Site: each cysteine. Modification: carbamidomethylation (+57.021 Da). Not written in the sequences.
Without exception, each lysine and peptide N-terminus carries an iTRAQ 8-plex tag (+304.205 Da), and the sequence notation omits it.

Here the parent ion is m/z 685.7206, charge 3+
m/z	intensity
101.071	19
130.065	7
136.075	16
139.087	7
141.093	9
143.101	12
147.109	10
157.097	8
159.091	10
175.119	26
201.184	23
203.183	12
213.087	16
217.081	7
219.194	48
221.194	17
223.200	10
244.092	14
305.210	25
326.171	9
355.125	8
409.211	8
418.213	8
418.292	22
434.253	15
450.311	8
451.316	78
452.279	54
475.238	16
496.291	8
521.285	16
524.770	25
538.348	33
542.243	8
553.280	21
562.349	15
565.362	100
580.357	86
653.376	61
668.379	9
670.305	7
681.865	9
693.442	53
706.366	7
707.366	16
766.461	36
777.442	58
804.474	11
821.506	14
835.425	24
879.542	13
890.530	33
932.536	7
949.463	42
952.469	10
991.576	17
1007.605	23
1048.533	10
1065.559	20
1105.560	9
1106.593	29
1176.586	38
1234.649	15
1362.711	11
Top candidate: ESWQNVGALLDSK
Match probability: 0.99
Modified residues: only the fixed ones | Formula: C77[13C]14H147N23[15N]2O28 | Calculated mass: 2054.1258 Da | Precursor mass error: +6.9 ppm | Matched intensity: 33% | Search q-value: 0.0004 | Protein: Mechanosensitive ion channel MscS domain-containing protein (PTTT1_LOCUS54621, A0A8J9XAP1) | Position in protein: 317-329 | Species: Phaeodactylum tricornutum | Measured neutral mass: 2054.140 Da
Peaks accounted for:
imm(Q): 101.07
imm(W): 159.09
whole tag: 305.21
b1: 434.25
y1: 451.32
b2: 521.29
y2: 538.35
y3: 653.38
b3: 707.37
y4: 766.46
b4: 835.43
y5: 879.54
b5: 949.46
y7: 1007.61
b6: 1048.53
b7: 1105.56
b8: 1176.59

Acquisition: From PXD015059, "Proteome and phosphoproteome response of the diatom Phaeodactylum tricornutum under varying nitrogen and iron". The sample was sourced from Phaeodactylum tricornutum. Proteins were cut into peptides with trypsin. Spectra from LTQ Orbitrap Velos.